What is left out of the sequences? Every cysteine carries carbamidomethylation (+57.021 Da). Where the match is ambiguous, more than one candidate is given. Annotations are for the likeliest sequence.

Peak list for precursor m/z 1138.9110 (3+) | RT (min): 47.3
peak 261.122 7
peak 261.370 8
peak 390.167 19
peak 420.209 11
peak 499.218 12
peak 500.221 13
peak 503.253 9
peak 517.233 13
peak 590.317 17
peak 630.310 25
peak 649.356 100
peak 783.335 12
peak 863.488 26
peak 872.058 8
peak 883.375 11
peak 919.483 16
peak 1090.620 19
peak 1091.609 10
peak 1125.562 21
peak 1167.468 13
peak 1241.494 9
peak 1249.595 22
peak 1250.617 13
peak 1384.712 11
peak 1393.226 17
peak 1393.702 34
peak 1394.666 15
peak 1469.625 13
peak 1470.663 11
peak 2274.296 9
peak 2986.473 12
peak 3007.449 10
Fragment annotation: 649.356 (y(5)) | 863.488 (y(7)) | 1090.620 (y(9)) | 1393.226 (y(23)^2) | 517.233 (b(5)) | 630.310 (b(6)) | 1384.712 (y(23)-NH3^2) | 499.218 (b(5)-H2O) | 261.122 (int PY) | 390.167 (int PEY) | 503.253 (int IPEY)
Candidates, best first:
1. DISSNIPYVSCFEKDDIDLLNITIPEYIK, probability 0.60
Precursor neutral mass: 3413.711 Da

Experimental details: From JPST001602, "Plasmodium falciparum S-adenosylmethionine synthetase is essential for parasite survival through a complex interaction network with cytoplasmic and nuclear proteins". Digest: trypsin. Peptide fragmentation: HCD.